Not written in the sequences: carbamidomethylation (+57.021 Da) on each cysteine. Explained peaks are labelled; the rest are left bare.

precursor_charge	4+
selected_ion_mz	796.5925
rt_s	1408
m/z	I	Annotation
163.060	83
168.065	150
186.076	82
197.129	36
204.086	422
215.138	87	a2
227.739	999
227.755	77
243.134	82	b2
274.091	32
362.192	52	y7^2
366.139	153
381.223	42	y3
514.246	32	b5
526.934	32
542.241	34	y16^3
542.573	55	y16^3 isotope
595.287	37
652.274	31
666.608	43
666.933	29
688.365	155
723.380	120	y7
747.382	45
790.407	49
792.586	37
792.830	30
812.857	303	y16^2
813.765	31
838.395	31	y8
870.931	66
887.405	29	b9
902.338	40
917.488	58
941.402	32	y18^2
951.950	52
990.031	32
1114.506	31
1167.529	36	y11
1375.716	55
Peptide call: ELVGDTGSQEGDNEQPSGSEAEEDPSASPHK
Est. probability: 0.90
PTMs: none | Formula: C127H195N37O59 | Calculated monoisotopic mass: 3182.3396 Da | Precursor error: +0.4 ppm | Cleavages seen: 9 of 30 | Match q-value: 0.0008

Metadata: Peptides were generated by digestion with trypsin. Peptide fragmentation: HCD.